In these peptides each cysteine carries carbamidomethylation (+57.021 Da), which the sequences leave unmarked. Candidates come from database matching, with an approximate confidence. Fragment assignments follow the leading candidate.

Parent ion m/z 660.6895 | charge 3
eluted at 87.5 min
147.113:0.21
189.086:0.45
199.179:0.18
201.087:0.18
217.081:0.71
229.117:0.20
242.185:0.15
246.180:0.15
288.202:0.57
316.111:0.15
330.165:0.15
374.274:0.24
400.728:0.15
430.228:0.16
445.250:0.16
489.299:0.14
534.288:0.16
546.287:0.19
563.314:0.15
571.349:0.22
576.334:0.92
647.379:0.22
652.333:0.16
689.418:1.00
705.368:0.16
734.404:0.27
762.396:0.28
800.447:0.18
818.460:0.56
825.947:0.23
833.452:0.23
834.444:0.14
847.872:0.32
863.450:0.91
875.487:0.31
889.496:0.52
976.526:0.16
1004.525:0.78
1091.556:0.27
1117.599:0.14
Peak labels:
mz,ion
147.11,y1 +K
246.18,y2 +V
374.27,y3 +K
489.30,y4 +D
576.33,y5 +S
689.42,y6 +L
818.46,y7 +E
889.50,y8 +A
445.25,y8++
1004.53,y9 +D
1117.60,y10 +I
705.37,y12++ +YE
825.95,y14++ +KL
217.08,b2 +SE
330.17,b3 +I
571.35,b5 +KL
734.40,b6 +Y
863.45,b7 +E
976.53,b8 +I
1091.56,b9 +D
546.29,b9++
800.45,y7-H2O
400.73,y7-H2O++
189.09,a2
201.09,internal AE
229.12,internal ID
242.19,internal IK
316.11,internal DAE
430.23,internal SDKV
534.29,internal KLYE
Candidates:
* SEIKLYEIDAELSDKVK (0.99)
Modified residues: none
Molecular formula: C88H146N20O31
Calculated monoisotopic mass: 1979.0463 Da
Precursor mass error: +0.2 ppm
Backbone bonds with an ion: 14 of 16
Protein's organism: Bacillus atrophaeus
Residues whose order the peaks leave open: S1-E2, K4-L5

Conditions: Species of origin: Bacillus atrophaeus ATCC 9372. Digestion was done with trypsin. Which instrument? Q Exactive HF.